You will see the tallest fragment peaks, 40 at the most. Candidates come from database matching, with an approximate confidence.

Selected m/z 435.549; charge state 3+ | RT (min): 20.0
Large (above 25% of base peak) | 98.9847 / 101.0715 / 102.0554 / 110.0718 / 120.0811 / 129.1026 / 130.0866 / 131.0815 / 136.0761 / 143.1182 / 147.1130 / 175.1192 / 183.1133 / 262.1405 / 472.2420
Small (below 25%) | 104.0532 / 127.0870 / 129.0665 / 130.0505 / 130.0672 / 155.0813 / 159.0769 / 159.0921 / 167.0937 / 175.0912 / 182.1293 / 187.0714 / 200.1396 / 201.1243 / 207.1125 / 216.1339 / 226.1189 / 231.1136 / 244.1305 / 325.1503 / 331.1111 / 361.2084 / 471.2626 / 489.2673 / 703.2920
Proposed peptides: {"SKEDEGGIQVDK": "confident"}
Molecular formula: C53H89N15O23 | Calculated monoisotopic mass: 1303.6256 Da | Intensity explained: 48% | Backbone bonds with an ion: 6 of 11 | Neutral mass: 1303.625 Da | Order not shown by the fragments: S1-K2, E3-G7
Marked peaks: 147.1130 (y1+), 262.1405 (y2+), 361.2084 (y3+), 489.2673 (y4+), 216.1339 (b2+), 703.2920 (b7+), 129.1026 (y1-H2O+), 130.0866 (y1-NH3+), 244.1305 (y2-H2O+), 472.2420 (y4-NH3+), 101.0715 (imm(Q)), 102.0554 (imm(E))

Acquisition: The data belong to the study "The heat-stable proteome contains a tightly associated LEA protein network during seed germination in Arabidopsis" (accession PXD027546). This one is from Arabidopsis thaliana. The study follows Arabidopsis seed germination over 72 hours, from dry seed through 24, 36, 48, 60 and 72 hours after imbibition. It focuses on the heat-stable proteome, including late embryogenesis abundant proteins, alongside primary metabolites. Three biological replicates per time point were used for proteomics. Heat-stable protein fraction (95 °C, 10 min); filter-aided urea digestion with trypsin/Lys-C; C18 desalting; nanoLC on a PepMap C18 25 cm column with a 120 min gradient; Q Exactive HF, data-dependent top-10 positive-mode acquisition. Sample details: strain: Col-0; genotype: wild type; extract: heat-stable protein fraction. The protein sample was treated with trypsin for digestion. Spectra from Q Exactive HF, fragmentation method HCD.